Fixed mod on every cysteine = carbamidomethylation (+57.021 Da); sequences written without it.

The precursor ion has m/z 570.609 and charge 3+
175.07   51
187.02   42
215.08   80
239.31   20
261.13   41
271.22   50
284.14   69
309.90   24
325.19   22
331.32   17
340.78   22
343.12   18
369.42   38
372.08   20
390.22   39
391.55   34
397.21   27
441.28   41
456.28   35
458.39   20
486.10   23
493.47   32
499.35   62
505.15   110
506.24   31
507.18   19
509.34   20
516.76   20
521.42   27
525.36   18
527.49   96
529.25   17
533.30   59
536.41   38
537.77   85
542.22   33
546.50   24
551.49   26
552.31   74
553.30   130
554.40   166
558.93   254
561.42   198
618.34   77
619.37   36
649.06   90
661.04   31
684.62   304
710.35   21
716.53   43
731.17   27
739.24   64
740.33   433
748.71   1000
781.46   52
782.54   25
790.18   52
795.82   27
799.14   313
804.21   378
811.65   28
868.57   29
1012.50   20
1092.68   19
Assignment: LTQAFHGSSYIDENK [0.99]
Modifications: none
Matched intensity: 49%
Bonds covered: 12 of 14
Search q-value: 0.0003
Annotated peaks: 215.08 b2; 261.13 y2; 325.19 b3-H2O; 390.22 y3; 397.21 b4-NH3; 505.15 y4; 506.24 y4 isotope; 537.77 b10-H2O++; 561.42 b5; 618.34 y5; 619.37 y5 isotope; 649.06 y11++; 661.04 b12++; 684.62 y12++; 748.71 y13++; 781.46 y6; 799.14 y14++; 868.57 y7; 1012.50 y9; 1092.68 b10

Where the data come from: The material is from Thermaerobacillus caldiproteolyticus. Sample conditions: strain: 1A02591; material: culture supernatant (secretome); medium: casein medium (0.3% casein, 0.2% yeast extract, artificial seawater, pH 7.5); time: 12 h growth at 55°C; extract: TCA/acetone precipitated proteins, trypsin digest; genome: JAEILW000000000. Digest: trypsin. The peptide ions were fragmented by CID; the mass spectrometer was LTQ Orbitrap Elite. Fragment m/z values are accurate only to about 0.5.